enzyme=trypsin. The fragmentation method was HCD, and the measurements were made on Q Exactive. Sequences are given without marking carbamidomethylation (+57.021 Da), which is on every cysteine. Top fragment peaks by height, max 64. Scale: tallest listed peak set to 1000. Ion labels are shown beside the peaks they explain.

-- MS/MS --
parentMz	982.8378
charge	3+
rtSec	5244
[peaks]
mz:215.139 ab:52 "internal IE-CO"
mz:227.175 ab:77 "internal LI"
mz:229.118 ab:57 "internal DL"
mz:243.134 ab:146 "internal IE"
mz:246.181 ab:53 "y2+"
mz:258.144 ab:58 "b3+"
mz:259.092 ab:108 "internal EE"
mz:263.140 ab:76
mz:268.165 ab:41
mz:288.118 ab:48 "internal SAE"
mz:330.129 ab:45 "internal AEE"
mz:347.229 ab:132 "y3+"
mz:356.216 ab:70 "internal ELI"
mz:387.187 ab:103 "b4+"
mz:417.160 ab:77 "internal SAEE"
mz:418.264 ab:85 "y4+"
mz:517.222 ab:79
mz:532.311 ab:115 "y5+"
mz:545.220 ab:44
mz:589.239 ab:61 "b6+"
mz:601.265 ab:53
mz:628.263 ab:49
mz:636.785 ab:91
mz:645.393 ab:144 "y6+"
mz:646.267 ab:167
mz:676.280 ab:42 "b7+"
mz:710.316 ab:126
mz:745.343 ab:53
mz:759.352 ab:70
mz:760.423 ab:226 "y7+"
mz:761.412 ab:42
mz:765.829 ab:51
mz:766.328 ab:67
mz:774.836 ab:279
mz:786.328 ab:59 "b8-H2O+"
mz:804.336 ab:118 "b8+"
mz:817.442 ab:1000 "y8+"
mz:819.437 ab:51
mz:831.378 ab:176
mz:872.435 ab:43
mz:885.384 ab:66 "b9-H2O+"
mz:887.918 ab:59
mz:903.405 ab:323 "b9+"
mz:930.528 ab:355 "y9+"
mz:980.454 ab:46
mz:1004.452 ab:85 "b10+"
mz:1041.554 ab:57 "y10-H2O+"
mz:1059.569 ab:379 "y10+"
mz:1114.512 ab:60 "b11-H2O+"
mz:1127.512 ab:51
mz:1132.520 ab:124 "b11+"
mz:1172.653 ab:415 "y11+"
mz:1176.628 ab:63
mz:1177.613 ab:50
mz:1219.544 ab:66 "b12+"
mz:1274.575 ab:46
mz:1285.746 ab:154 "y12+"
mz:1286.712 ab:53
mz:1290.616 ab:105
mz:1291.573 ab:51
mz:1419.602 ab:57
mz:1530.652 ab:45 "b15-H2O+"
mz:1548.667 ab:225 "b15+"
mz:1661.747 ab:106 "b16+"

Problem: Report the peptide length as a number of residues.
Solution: Its length is 28 residues.

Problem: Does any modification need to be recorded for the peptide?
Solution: The answer is no.

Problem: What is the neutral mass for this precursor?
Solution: 2945.492 Da, which is the difference m/z − 1.00728 multiplied by 3.

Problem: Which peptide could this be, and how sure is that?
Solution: SGIESDSQVTQSAEELIIELGDLNATVK (confidence 0.90)

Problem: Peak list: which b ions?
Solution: b3, b4, b6, b7, b8, b9, b10, b11, b12, b15 and b16.

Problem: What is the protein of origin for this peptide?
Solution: KASH domain-containing protein (PSYICH_LOCUS12718, A0A9P0D983), residues 6466 to 6493.

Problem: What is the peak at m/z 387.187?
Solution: Peak m/z 387.187 -> b4+: the first 4 residues (SGIE), charge 1+.

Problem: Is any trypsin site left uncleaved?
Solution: No site was missed.